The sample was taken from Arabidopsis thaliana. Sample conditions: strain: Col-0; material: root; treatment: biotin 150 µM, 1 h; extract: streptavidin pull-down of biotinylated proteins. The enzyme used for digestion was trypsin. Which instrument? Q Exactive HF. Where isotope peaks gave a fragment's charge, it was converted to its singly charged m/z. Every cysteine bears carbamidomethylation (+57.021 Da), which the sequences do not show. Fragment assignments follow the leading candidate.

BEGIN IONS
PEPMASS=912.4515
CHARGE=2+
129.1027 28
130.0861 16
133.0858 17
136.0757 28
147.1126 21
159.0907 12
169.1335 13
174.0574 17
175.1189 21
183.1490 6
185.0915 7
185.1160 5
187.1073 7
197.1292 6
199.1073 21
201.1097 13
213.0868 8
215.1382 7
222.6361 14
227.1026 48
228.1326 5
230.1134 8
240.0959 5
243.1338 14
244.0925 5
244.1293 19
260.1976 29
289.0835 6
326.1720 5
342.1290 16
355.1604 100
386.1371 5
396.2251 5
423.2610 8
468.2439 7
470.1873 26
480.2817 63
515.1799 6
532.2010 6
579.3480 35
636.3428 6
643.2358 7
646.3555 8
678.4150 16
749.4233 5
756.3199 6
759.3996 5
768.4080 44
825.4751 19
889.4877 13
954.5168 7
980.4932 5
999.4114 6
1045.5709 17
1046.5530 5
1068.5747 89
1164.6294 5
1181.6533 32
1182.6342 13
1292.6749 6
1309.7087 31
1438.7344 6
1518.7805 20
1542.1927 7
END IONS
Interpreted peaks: y1-H2O = 129.10 | y1-NH3 = 130.09 | Y immonium = 136.08 | y1 = 147.11 | b1 = 174.06 | internal DP-CO = 185.09 | internal PE-CO = 199.11 | internal DP = 213.09 | internal PE = 227.10 | internal IN = 228.13 | internal NE = 244.09 | y2 = 260.20 | b2 = 289.08 | internal DPE = 342.13 | internal PEQ = 355.16 | b3 = 386.14 | y3 = 423.26 | internal PEQI = 468.24 | internal DPEQ = 470.19 | y4 = 480.28 | b4 = 515.18 | y5 = 579.35 | b5 = 643.24 | y11-H2O^2 = 646.36 | y6 = 678.42 | b6 = 756.32 | y13-H2O^2 = 759.40 | y13^2 = 768.41 | y7 = 825.48 | y8 = 954.52 | b8 = 999.41 | y9 = 1068.57 | y10-NH3 = 1164.63 | y10 = 1181.65 | y11-NH3 = 1292.67 | y11 = 1309.71 | y12 = 1438.73 | y13-NH3 = 1518.78
Putative peptide: (ac)-MDPEQINEFVVGYLK
Estimated probability: 99%
Mods: acetylation on the N-terminus
Calculated mass: 1822.8811 Da
Mass error: +4.0 ppm
Bonds covered: 14 of 14
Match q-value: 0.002
Neutral mass: 1822.888 Da
Residues the ladder does not order: none